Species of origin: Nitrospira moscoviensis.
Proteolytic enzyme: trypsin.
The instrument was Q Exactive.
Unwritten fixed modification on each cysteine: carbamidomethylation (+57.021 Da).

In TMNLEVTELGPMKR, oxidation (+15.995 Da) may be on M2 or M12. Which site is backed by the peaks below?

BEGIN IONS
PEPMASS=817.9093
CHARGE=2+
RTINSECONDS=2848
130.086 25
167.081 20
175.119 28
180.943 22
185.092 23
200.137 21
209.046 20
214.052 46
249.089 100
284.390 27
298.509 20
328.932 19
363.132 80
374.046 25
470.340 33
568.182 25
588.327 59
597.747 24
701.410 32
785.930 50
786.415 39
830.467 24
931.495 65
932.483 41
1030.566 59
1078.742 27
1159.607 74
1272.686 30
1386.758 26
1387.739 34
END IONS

Looking at b_2 at 249.089, b_3 at 363.132 and y_10 at 1159.607, the match is with M2, not with M12. The modification is placed on M2, which gives TM(ox)NLEVTELGPMKR.

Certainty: 99%
Fragment ions: y_1 175.12 | y_5 588.33 | y_6 701.41 | y_7 830.47 | y_8 931.50 | y_9 1030.57 | y_10 1159.61 | y_11 1272.69 | y_12 1386.76 | b_2 249.09 | b_3 363.13 | b_2-CH4SO 185.09